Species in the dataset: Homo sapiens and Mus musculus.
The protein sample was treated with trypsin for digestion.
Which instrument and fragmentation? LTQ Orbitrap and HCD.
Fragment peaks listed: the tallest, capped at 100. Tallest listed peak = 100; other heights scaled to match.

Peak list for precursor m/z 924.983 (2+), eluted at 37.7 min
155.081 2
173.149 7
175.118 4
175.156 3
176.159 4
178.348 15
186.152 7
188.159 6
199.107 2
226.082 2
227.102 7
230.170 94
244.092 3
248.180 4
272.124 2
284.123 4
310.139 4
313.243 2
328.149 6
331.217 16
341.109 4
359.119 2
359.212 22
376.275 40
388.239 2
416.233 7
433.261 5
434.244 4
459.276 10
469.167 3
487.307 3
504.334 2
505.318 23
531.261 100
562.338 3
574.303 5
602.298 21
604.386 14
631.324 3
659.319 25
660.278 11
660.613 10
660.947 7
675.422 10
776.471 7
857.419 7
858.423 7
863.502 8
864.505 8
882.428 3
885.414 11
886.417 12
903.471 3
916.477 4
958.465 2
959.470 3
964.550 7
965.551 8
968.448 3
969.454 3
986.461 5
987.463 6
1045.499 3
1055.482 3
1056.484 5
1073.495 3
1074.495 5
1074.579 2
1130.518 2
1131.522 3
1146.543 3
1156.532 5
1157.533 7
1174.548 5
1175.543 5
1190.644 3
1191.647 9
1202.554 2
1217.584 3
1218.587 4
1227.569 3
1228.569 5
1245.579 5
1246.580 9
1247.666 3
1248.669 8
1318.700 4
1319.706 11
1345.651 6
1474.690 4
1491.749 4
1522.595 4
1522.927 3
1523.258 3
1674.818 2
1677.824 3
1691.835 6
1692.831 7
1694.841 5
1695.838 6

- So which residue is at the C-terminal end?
  That is lysine (K).

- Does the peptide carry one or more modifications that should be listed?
  Yes, list a TMT 6/10/11-plex tag on the N-terminus and a TMT 6/10/11-plex tag on K14.

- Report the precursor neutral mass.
  The calculation (m/z − 1.00728) × 2 returns 1847.951 Da.

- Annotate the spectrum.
  376.275 -> y1 | 505.318 -> y2 | 604.386 -> y3 | 675.422 -> y4 | 776.471 -> y5 | 863.502 -> y6 | 964.550 -> y7 | 1190.644 -> y9 | 1247.666 -> y10 | 1318.700 -> y11 | 359.212 -> b1 | 416.233 -> b2 | 531.261 -> b3 | 602.298 -> b4 | 659.319 -> b5 | 885.414 -> b7 | 986.461 -> b8 | 1073.495 -> b9 | 1174.548 -> b10 | 1245.579 -> b11 | 487.307 -> y2-H2O | 968.448 -> b8-H2O | 1055.482 -> b9-H2O | 1156.532 -> b10-H2O | 1227.569 -> b11-H2O | 331.217 -> a1 | 388.239 -> a2 | 574.303 -> a4 | 631.324 -> a5 | 857.419 -> a7 | 958.465 -> a8 | 1045.499 -> a9 | 1146.543 -> a10 | 1217.584 -> a11 | 916.477 -> precursor-NH3(2+) | 155.081 -> int. GP | 199.107 -> int. PE-CO | 227.102 -> int. PE | 244.092 -> int. GDA | 284.123 -> int. GPE | 310.139 -> int. PET-H2O | 328.149 -> int. PET | 230.170 -> whole tag | 858.423 -> a7 iso1 | 864.505 -> y6 iso1 | 886.417 -> b7 iso1 | 965.551 -> y7 iso1 | 987.463 -> b8 iso1 | 1175.543 -> b10 iso1 | 1218.587 -> a11 iso1

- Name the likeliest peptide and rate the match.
  (tmt)-EGDAGPETSTAVEK(tmt) (0.99)

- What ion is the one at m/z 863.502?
  That peak, m/z 863.502, is y6: the last 6 residues (STAVEK), charge 1+.